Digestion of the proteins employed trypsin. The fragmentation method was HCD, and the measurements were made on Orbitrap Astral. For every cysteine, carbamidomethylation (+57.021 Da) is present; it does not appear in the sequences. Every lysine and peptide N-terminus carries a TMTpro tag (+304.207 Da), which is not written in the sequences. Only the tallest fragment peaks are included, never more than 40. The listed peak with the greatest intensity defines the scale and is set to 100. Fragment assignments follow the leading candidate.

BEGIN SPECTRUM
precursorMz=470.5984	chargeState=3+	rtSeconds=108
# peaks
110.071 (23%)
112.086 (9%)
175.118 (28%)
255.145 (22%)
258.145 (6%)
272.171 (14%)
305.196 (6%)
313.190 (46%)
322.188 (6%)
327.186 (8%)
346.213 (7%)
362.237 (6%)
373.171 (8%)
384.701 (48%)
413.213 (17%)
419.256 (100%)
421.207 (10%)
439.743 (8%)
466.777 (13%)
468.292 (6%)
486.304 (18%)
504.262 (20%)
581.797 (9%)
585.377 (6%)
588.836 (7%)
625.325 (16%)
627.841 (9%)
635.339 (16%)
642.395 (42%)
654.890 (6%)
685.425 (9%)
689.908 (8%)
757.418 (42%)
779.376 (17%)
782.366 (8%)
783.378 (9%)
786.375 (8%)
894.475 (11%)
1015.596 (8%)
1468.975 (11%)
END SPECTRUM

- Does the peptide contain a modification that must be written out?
  None to report.

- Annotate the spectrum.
  175.118 (y(1)); 272.171 (y(2)); 486.304 (y(4)); 585.377 (y(5)); 642.395 (y(6)); 757.418 (y(7)); 894.475 (y(8)); 362.237 (b(1)); 419.256 (b(2)); 327.186 (b(4)(2+)); 384.701 (b(5)(2+)); 413.213 (b(6)(2+)); 255.145 (y(2)-NH3); 468.292 (y(4)-H2O); 313.190 (y(6)-NH3(2+)); 504.262 (b(8)-H2O(2+)); 258.145 (internal-GVT); 373.171 (internal-DGVT); 110.071 (imm(H)); 112.086 (imm(R-NH3))

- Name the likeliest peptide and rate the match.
    GGPHDGVTIPR (confident)

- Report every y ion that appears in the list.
  y1, y2, y4, y5, y6, y7 and y8.

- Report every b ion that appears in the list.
  b1, b2, b4, b5 and b6.